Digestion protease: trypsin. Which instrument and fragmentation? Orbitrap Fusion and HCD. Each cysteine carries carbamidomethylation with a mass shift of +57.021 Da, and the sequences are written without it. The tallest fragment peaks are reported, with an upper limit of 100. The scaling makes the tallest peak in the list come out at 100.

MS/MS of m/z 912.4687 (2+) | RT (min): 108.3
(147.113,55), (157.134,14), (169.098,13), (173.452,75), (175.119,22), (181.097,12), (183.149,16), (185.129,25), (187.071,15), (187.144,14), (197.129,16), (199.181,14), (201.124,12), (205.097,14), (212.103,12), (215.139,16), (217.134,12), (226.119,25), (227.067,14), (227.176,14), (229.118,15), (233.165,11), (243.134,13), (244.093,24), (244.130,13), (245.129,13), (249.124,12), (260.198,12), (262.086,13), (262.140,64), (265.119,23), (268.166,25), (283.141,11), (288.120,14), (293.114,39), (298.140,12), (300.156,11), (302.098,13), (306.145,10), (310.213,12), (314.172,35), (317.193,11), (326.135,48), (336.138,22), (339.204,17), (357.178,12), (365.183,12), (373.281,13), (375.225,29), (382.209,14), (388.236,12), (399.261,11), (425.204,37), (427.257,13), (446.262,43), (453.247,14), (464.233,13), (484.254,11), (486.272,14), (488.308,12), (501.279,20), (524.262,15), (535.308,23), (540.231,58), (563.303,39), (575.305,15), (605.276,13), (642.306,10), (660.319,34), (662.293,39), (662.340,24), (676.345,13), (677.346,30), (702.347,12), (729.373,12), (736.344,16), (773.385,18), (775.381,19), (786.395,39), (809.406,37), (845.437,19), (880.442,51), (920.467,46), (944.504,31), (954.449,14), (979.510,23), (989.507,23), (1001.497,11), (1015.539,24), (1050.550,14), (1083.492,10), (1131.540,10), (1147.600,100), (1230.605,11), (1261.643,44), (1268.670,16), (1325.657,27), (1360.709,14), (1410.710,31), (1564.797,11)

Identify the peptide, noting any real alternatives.
KMGFVNPAVAFSEALDK
Match confidence: 0.99

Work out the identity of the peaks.
147.113 y1, 244.130 y2-H2O, 262.140 y2, 268.166 internal PAV, 283.141 internal NPA, 288.120 internal SEA, 300.156 internal ALD, 306.145 internal AFS, 314.172 internal EAL, 336.138 internal MGF, 339.204 internal PAVA, 375.225 y3, 382.209 internal VNPA, 446.262 y4, 464.233 b4, 486.272 internal PAVAF, 535.308 a5, 563.303 b5, 575.305 y5, 660.319 b6-NH3, 662.340 y6, 677.346 b6, 809.406 y7, 845.437 b8, 880.442 y8, 944.504 b9, 979.510 y9, 1015.539 b10, 1050.550 y10, 1147.600 y11, 1261.643 y12, 1360.709 y13, 1564.797 y15

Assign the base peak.
For m/z 1147.600, the assignment is y11: the last 11 residues (PAVAFSEALDK), charge 1+.

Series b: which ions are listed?
b4, b5, b6, b8, b9 and b10.

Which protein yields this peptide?
Lysine 5,6-aminomutase beta subunit (FN1862, Q8RHX8), residues 58 to 74.